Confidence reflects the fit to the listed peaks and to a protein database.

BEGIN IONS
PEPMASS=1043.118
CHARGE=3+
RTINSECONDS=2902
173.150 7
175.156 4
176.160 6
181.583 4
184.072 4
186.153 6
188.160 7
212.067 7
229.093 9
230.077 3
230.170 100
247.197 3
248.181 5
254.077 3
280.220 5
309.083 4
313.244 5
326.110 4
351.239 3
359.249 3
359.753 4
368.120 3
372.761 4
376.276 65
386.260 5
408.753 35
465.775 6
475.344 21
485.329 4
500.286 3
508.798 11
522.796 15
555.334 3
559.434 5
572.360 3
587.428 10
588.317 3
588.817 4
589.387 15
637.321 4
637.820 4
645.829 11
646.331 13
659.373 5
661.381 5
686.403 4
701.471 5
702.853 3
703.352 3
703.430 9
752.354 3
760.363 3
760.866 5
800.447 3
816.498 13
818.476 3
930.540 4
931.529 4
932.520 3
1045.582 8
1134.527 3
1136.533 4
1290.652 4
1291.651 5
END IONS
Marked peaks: y1 = 376.276 | y2 = 475.344 | y3 = 589.387 | y4 = 703.430 | y9(2+) = 637.820 | b1 = 587.428 | b2 = 701.471 | b2(2+) = 351.239 | b3 = 816.498 | b3(2+) = 408.753 | b4 = 930.540 | b4(2+) = 465.775 | b5(2+) = 522.796 | b6(2+) = 588.317 | b7 = 1290.652 | b7(2+) = 645.829 | b8(2+) = 702.853 | b9(2+) = 760.363 | y1-17 = 359.249 | y3-17 = 572.360 | y4-17 = 686.403 | y5-17 = 800.447 | b7-17(2+) = 637.321 | a1 = 559.434 | int(NN) = 229.093 | int(ND) = 230.077 | tag ion = 230.170 | b6(2+) iso1 = 588.817 | b7(2+) iso1 = 646.331 | b8(2+) iso1 = 703.352 | b9(2+) iso1 = 760.866 | b7 iso1 = 1291.651
Peptide candidates:
- [TMT6plex]-K[TMT6plex]NDNNMDNDS[Phospho]S[Phospho]DNNNNNNVK[TMT6plex] - 99%
Modified residues: a TMT 6/10/11-plex tag on the N-terminus, a TMT 6/10/11-plex tag on K1, phosphorylation on S10, phosphorylation on S11 and a TMT 6/10/11-plex tag on K20 | Intensity explained: 72% | Bond coverage: 14 of 19 | Protein: Phosphoinositide phospholipase C (PF3D7_1013500, Q8IJR0) | Position in protein: 912-931 | Precursor neutral mass: 3126.332 Da | Stretches of unproven order: D12-N16

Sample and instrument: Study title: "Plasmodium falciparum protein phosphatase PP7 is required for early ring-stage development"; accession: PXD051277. Organism: Plasmodium falciparum 3D7. Sample details: strain: 3D7 DiCre PP7-HA:loxP; material: schizonts (saponin-lysed parasite pellet); medium: RPMI 1640 with Albumax II in human erythrocytes; extract: SMOAC phosphopeptide enrichment, basic reversed-phase fractionation; tmt channels: vehicle (DMSO) vs rapamycin-induced PP7 disruption, 5 each; fraction: fraction 4. The sample was digested using trypsin. MS2 spectra: HCD, acquired on Orbitrap Eclipse.